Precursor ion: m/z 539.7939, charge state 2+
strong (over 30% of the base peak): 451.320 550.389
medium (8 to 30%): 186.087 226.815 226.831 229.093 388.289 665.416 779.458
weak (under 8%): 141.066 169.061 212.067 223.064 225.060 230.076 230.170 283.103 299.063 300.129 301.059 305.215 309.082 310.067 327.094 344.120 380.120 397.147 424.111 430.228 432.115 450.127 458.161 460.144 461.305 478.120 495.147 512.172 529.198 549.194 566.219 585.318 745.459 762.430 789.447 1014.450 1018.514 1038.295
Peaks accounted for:
y1 +K(+304.21): 451.320
y2 +V: 550.389
y3 +D: 665.416
y4 +N: 779.458
b2 +AN: 186.087
b3 +N: 300.129
b5 +ND: 529.198
y4-NH3: 762.430
b2-NH3: 169.061
b3-NH3: 283.103
b4-NH3: 397.147
b5-NH3: 512.172
NN internal: 229.093
ND internal: 230.076
NND internal: 344.120
NNND internal: 458.161
intact tag: 305.215
Peptide: ANNNDVK(+304.21), confident, 98%
Explained intensity: 67% | Backbone bonds with an ion: 5 of 6 | Order not fixed by the main ion series: A1-N2

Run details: Digestion: trypsin. Mass spectrometer: Orbitrap Fusion Lumos.